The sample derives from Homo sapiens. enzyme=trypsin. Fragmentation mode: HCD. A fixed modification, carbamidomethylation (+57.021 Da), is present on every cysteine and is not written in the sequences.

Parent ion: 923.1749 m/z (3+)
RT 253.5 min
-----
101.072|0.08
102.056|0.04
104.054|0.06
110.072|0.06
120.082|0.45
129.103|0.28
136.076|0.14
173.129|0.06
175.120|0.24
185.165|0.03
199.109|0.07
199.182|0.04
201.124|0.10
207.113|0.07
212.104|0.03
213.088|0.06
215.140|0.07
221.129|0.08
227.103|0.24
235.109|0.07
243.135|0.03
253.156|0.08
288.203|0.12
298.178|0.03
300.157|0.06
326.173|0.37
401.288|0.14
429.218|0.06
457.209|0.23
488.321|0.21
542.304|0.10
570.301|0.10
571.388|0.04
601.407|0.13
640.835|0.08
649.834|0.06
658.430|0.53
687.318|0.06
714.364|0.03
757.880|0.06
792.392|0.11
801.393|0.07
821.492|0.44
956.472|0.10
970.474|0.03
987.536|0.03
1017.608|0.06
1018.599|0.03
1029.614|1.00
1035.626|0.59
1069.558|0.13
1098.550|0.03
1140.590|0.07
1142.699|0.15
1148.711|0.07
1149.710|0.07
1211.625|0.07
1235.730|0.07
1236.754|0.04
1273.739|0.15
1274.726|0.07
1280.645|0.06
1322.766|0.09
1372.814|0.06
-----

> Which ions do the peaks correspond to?
101.07 → imm Q
102.06 → imm E
120.08 → imm F
136.08 → imm Y
173.13 → int. SL-CO
175.12 → y1
201.12 → int. SL
207.11 → int. SF-CO
215.14 → int. LT
235.11 → int. SF
243.14 → int. EL
288.20 → y2
401.29 → y3
457.21 → int. AEQQ
488.32 → y4
601.41 → y5
640.84 → b12-H2O^2
649.83 → b12^2
658.43 → y6
714.36 → b13-H2O^2
757.88 → b14-H2O^2
801.39 → b15-H2O^2
821.49 → y7
956.47 → b8
1017.61 → y9-H2O
1018.60 → y9-NH3
1035.63 → y9
1069.56 → b9
1140.59 → b10
1148.71 → y10
1149.71 → y10+i
1211.63 → b11
1235.73 → y11
1280.65 → b12-H2O
1322.77 → y12

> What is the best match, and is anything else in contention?
LKAEQQEELAASFSSLLTYGLSLIR, probability 99%